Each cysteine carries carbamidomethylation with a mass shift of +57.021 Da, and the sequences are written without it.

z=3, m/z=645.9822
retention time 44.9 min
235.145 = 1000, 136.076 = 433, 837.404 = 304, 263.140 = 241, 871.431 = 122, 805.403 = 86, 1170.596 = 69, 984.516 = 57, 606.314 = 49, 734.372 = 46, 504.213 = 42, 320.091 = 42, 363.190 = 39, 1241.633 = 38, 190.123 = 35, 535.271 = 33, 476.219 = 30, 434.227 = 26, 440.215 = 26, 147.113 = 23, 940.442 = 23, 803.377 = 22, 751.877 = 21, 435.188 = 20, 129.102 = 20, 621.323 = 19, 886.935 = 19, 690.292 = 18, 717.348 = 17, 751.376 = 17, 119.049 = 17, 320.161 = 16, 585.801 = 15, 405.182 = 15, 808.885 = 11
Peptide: YVGDM(+15.99)LAWLHQATASEK
Est. probability: 0.99
Mods: oxidation on M5
Elemental formula: C86H130N22O27S
Error: +2.6 ppm
Backbone bonds with an ion: 14 of 16
Protein's organism: Homo sapiens
Observed mass: 1934.925 Da
Residues whose order the peaks leave open: M5-L6, S15-E16
Explained peaks: 147.113 y1, 363.190 y3, 434.227 y4, 535.271 y5, 606.314 y6, 734.372 y7, 871.431 y8, 984.516 y9, 1170.596 y10, 585.801 y10^2, 1241.633 y11, 621.323 y11^2, 751.376 y13^2, 808.885 y14^2, 837.404 y15^2, 886.935 y16^2, 263.140 b2, 320.161 b3, 435.188 b4, 129.102 y1-H2O, 717.348 y7-NH3, 805.403 y15-CH4SO^2, 235.145 a2, 320.091 internal GDM(+15.99), 136.076 imm Y, 751.877 y13^2+i

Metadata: The sample analysed here came from Homo sapiens. Digestion of the proteins employed trypsin. Peptides were fragmented with HCD.